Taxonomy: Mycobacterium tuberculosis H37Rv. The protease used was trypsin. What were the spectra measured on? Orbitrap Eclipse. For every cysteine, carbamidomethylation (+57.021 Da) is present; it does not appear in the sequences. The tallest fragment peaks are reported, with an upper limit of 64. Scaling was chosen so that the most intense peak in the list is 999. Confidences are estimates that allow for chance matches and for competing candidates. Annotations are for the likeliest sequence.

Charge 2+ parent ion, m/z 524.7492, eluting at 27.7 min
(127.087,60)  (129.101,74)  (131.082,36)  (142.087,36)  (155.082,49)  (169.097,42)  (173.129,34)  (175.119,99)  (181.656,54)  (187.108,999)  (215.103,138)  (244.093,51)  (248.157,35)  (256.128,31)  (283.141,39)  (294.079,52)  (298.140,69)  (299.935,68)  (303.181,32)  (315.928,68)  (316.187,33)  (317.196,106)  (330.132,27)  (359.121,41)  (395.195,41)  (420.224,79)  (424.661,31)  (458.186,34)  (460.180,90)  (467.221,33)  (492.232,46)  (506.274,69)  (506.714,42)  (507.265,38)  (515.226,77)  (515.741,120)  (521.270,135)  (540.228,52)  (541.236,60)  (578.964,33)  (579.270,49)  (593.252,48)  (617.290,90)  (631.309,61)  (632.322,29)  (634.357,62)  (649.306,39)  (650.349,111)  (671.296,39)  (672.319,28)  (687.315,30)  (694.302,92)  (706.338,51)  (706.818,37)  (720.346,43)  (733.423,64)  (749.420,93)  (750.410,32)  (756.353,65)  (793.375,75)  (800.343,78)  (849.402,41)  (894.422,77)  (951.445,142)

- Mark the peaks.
  175.12,y1
593.25,y5
706.34,y6
793.38,y7
894.42,y8
951.45,y9
155.08,b2
256.13,b3
672.32,b7
467.22,y9-H2O 2+
127.09,a2
515.74,parent-H2O 2+

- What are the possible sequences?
  PGTSLSESDR (prob. 99%)

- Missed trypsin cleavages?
  No, none.

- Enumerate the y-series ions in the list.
  y1, y5, y6, y7, y8 and y9.